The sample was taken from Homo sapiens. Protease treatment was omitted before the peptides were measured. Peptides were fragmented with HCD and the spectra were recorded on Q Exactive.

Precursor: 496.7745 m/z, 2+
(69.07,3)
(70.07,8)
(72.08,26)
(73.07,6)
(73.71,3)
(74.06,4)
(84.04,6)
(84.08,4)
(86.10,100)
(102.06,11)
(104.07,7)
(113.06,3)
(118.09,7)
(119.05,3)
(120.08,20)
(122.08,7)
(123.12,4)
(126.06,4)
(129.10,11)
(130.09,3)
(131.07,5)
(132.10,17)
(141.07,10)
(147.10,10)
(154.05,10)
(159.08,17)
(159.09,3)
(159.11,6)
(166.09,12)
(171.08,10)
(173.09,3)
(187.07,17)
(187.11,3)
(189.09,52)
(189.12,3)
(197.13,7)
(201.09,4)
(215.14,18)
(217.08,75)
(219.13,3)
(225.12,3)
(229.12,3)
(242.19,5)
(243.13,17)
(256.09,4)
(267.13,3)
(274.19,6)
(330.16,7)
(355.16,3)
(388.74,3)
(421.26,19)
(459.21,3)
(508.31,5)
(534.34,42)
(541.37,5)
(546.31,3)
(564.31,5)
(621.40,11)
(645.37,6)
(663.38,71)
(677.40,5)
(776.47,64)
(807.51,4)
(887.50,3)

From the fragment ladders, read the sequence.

Precursor neutral mass is 991.534 Da (m/z 496.7745, charge state 2+).

From a start of water plus a proton (19.018), the y ions read from the C-terminal end:
y1 118.09: +99.07 = V
y2 274.19: +156.10 = R
y3 421.26: +147.07 = F
y4 534.34: +113.08 = L/I
y5 663.38: +129.04 = E
y6 776.47: +113.09 = L/I
Difference between MH+ and the last y ion: 216.07 = possibly D + T, or E + S (order not shown)

Beginning at a proton (1.007), read the b ions from the N-terminus:
b2 217.08: +216.07 = possibly D + T, or E + S (order not shown)
b3 330.16: +113.08 = L/I
b4 459.21: +129.05 = E

Sequence with mass gaps: (216.07 Da)LELFRV. Mass does not tell L from I, so L stands for either.

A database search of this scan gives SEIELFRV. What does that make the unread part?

SE weighs 216.075, for the gap of 216.07.
Peptide mass: 991.534 Da (calculated).

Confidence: 99%
Annotation:
72.08  V immonium
84.04  E-H2O immonium
86.10  L/I immonium
102.06  E immonium
118.09  y1
120.08  F immonium
189.09  a2
215.14  internal-EI-CO
217.08  b2
225.12  internal-EI-H2O
243.13  internal-EI
274.19  y2
330.16  b3
388.74  y6++
421.26  y3
459.21  b4
534.34  y4
546.31  internal-ELFR
645.37  y5-H2O
663.38  y5
776.47  y6
887.50  y7-H2O